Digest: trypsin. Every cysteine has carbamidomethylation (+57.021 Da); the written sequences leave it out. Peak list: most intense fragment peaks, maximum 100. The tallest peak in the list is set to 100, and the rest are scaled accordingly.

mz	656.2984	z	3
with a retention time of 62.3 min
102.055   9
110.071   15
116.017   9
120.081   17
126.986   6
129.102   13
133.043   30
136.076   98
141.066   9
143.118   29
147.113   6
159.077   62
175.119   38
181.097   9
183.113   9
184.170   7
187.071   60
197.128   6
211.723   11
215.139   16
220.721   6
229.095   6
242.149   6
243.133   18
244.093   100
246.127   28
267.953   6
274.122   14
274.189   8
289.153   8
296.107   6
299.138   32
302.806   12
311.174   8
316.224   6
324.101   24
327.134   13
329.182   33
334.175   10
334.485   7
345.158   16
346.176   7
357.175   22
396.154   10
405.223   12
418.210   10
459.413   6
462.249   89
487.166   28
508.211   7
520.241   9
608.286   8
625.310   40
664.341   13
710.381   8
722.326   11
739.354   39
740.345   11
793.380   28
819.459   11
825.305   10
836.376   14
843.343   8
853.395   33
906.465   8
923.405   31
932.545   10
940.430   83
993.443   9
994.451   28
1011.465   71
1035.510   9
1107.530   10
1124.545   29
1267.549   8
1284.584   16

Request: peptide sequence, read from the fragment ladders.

The uncharged mass of the precursor at m/z 656.2984 (3+) is 1965.873 Da.

Reading the y ions from the C-terminus, with water plus a proton (19.018) as the start:
y1 175.119: +156.101 = R
y2 274.189: +99.070 = V
y3 405.223: +131.034 = M
y4 462.249: +57.026 = G
y5 625.310: +163.061 = Y
y6 739.354: +114.044 = N
y7 853.395: +114.041 = N
y8 940.430: +87.035 = S
y9 1011.465: +71.035 = A
y10 1124.545: +113.080 = L/I
y11 1284.584: +160.039 = C(+57.02)
The whole peptide (MH+) lies 682.30 above the last y ion, matching an unread stretch

b-ion series, N-terminus onward, starting at 1.007 (a proton):
b(n) 187.071: +186.064 = possibly W, or A + D, or E + G
b(n) 244.093: +57.022 = G
b(n) 357.175: +113.082 = L/I
b(n) 520.241: +163.066 = Y
b(n) 843.343: +323.102 = possibly C(+57.02) + Y

b 520.241 plus y 1284.584 differs from the neutral mass plus two protons by 163.06 = Y

What the steps support is {186.064}GLYYCLASNNYGMVR; they leave the rest open. L stands for leucine or isoleucine, which have the same mass.

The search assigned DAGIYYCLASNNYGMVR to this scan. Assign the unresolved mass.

- DA: calculated 186.064, observed 186.064
Total: 1965.871 Da calculated, 1965.873 Da from the precursor.

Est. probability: 99%
Peak labels:
244.093	b3
136.076	immonium Y
462.249	y4
940.430	y8
1011.465	y9
159.077	a2
187.071	b2
625.310	y5
739.354	y6
175.119	y1
853.395	y7
329.182	a4
299.138	int. YY-CO
923.405	y8-NH3
133.043	immonium C(cam)
1124.545	y10
246.127	int. CL-CO
487.166	int. YYC
994.451	y9-NH3
324.101	int. YC
357.175	b4
1284.584	y11
345.158	int. CLA
274.122	int. CL
836.376	y7-NH3
327.134	int. YY
405.223	y3
722.326	y6-NH3
334.175	int. GIY
1107.530	y10-NH3
520.241	b5
993.443	y9-H2O
843.343	b7
274.189	y2
1267.549	y11-NH3
608.286	y5-NH3
296.107	int. YC-CO
229.095	int. NN
242.149	int. AGI